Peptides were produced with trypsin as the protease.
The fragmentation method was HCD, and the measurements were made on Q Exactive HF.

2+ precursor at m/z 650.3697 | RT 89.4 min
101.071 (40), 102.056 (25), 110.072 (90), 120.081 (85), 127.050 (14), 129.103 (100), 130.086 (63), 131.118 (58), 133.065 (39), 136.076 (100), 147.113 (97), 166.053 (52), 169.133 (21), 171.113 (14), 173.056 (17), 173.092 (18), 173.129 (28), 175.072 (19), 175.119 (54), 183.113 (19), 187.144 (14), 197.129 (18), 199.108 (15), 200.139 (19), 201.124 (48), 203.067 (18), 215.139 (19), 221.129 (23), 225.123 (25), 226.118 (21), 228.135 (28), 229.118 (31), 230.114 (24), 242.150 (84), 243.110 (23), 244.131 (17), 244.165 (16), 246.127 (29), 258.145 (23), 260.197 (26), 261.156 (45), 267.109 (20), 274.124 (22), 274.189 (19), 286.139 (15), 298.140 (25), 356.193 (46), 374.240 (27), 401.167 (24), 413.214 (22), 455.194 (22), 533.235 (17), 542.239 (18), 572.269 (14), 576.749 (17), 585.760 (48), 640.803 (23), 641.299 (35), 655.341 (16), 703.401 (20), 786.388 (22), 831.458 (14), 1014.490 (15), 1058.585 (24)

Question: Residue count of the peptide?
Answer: It has 11 residues.

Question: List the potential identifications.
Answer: IQNIQDTILNK
Reliability: 99%

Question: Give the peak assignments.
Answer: 129.10 y1-H2O, 147.11 y1, 242.15 b2, 130.09 y1-NH3, 356.19 b3, 261.16 y2, 101.07 imm(Q), 374.24 y3, 225.12 b2-NH3, 1058.59 y9, 703.40 y6, 244.13 y2-NH3, 831.46 y7